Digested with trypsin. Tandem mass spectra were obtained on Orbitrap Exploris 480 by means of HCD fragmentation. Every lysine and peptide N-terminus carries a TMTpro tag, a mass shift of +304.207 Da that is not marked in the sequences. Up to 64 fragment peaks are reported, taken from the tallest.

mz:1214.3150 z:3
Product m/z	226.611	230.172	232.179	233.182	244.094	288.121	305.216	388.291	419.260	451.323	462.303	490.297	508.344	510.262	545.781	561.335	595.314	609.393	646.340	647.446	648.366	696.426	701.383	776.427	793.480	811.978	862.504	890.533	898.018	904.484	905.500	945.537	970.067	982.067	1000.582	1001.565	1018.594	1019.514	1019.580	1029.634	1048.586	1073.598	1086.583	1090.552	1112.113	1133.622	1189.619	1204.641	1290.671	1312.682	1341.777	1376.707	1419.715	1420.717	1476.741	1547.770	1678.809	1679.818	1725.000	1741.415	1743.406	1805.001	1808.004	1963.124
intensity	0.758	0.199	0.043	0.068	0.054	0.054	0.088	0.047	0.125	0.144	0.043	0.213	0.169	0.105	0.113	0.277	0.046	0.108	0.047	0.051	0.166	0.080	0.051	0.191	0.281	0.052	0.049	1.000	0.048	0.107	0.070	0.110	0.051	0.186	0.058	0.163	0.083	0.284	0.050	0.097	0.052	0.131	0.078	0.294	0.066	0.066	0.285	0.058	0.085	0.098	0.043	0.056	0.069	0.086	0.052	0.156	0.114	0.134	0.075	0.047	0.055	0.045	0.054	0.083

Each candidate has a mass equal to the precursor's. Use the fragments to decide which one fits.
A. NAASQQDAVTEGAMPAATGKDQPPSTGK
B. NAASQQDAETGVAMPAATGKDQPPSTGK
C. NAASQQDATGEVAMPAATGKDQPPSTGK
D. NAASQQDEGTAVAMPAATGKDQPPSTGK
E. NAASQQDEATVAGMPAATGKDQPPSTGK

A, i.e. NAASQQDAVTEGAMPAATGKDQPPSTGK. Count of matched b and y ions: 27 for A, 24 for B, 24 for C, 23 for D and 23 for E.

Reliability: 99%
Fragment matches: 244.094: internal-QD | 288.121: internal-TEG | 305.216: tag ion | 419.260: b1 | 451.323: y1 | 462.303: a2 | 490.297: b2 | 508.344: y2 | 561.335: b3 | 609.393: y3 | 648.366: b4 | 696.426: y4 | 776.427: b5 | 793.480: y5 | 811.978: y10++ | 862.504: y11++ | 890.533: y6 | 898.018: y12++ | 904.484: b6 | 982.067: y14++ | 1000.582: y7-H2O | 1001.565: y7-NH3 | 1018.594: y7 | 1019.514: b7 | 1090.552: b8 | 1133.622: y8 | 1189.619: b9 | 1290.671: b10 | 1419.715: b11 | 1420.717: b11 isotope | 1476.741: b12 | 1547.770: b13 | 1678.809: b14 | 1679.818: b14 isotope | 1963.124: y14